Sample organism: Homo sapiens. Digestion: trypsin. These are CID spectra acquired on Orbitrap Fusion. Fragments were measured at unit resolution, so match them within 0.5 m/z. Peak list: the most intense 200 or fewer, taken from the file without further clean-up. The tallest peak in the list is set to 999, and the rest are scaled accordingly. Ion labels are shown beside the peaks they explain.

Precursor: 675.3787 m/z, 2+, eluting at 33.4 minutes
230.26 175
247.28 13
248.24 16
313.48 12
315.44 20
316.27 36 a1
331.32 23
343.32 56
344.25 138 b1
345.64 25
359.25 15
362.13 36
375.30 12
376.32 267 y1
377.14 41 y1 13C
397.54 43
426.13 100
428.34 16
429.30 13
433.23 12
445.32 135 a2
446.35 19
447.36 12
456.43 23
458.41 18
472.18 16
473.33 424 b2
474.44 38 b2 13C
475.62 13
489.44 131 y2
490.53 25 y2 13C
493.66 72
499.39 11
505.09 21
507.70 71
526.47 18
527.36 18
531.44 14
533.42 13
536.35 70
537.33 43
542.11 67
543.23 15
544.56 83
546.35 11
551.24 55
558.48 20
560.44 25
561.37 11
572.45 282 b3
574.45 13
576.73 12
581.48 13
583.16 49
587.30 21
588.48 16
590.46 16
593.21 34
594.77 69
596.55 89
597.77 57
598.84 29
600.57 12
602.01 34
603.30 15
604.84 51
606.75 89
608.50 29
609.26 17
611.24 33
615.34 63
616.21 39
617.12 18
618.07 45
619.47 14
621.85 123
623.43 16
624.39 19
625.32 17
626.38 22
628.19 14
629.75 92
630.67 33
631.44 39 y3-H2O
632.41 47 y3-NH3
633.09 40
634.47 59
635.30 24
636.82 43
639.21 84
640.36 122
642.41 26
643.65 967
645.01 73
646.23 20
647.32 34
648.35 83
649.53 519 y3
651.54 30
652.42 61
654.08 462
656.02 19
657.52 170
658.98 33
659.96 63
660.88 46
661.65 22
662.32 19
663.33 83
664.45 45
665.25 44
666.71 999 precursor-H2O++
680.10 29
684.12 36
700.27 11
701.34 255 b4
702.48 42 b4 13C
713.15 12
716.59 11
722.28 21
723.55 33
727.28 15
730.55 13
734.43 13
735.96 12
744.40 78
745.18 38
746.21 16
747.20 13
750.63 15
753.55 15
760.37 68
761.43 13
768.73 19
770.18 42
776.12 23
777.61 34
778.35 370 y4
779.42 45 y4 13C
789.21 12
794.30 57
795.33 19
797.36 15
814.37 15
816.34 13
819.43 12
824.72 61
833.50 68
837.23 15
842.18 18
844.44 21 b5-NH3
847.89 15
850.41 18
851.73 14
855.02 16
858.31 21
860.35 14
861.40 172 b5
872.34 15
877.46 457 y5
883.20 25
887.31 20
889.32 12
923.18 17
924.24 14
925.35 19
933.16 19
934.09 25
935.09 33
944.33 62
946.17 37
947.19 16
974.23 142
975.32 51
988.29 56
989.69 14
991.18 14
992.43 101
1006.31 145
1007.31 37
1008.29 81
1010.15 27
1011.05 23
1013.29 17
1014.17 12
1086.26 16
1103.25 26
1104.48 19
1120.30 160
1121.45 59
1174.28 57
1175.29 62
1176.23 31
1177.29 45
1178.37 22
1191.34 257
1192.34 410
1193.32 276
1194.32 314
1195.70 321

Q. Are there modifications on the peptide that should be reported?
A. Yep: a TMT 6/10/11-plex tag on the N-terminus, carbamidomethylation on C5 and a TMT 6/10/11-plex tag on K7.

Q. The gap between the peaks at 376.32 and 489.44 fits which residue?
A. It works out to 113.12, which fits leucine or isoleucine (L/I) (residue mass 113.08).

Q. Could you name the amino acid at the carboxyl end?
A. It is lysine (K).

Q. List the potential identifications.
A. (+229.16)-NEVEC(+57.02)LK(+229.16)
Assignment confidence: 99%

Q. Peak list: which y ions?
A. y1, y2, y3, y4 and y5.

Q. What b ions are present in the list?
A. b1, b2, b3, b4 and b5.